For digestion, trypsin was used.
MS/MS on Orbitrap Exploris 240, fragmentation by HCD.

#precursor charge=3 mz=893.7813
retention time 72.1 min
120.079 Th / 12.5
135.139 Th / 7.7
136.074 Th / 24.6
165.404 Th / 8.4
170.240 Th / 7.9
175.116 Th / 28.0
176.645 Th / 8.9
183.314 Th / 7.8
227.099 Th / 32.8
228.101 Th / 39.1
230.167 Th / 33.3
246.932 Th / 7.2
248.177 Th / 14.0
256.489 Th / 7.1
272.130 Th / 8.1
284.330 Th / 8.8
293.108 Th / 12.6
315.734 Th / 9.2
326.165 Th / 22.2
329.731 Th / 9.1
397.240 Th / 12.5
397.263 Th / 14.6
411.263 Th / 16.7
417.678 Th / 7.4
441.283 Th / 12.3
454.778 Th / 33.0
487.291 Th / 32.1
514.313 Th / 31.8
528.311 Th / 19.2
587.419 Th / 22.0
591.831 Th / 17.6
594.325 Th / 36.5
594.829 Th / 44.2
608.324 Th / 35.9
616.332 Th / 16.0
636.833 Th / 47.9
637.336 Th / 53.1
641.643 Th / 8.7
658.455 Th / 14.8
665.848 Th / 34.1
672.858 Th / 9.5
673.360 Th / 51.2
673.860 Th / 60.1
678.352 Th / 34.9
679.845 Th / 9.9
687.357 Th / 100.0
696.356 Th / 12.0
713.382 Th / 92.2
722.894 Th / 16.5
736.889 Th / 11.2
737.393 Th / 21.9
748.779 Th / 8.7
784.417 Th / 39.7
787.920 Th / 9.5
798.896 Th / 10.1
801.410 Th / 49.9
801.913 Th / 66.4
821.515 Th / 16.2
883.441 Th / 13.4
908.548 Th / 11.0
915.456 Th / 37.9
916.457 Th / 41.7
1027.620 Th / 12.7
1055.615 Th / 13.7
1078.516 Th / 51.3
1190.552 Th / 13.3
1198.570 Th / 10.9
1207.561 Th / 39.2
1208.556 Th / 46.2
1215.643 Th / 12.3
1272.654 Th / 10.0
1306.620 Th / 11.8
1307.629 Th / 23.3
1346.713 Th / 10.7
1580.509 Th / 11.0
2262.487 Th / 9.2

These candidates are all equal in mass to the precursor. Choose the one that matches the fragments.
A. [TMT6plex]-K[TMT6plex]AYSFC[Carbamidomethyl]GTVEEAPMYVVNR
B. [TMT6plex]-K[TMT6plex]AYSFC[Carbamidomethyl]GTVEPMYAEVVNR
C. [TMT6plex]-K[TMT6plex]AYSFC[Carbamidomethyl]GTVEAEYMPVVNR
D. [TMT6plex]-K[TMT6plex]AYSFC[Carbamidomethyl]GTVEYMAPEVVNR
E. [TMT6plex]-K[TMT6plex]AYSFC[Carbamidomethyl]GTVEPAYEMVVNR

D fits best.

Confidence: 0.99
Fragment annotation: 120.079: imm(F); 136.074: imm(Y); 175.116: y_1; 227.099: int. PE; 230.167: tag ion; 272.130: y_2-NH3; 293.108: int. EY; 326.165: int. PEV; 329.731: b_2 2+; 411.263: b_3 2+; 454.778: b_4 2+; 487.291: y_4; 528.311: b_5 2+; 587.419: b_1; 608.324: b_6 2+; 616.332: y_5; 636.833: b_7 2+; 637.336: b_7 2+ isotope; 658.455: b_2; 678.352: b_8-H2O 2+; 687.357: b_8 2+; 696.356: y_6-NH3; 713.382: y_6; 736.889: b_9 2+; 784.417: y_7; 801.410: b_10 2+; 801.913: b_10 2+ isotope; 821.515: b_3; 908.548: b_4; 915.456: y_8; 916.457: y_8 isotope; 1027.620: a_5; 1055.615: b_5; 1078.516: y_9; 1207.561: y_10; 1208.556: y_10 isotope; 1215.643: b_6; 1272.654: b_7; 1306.620: y_11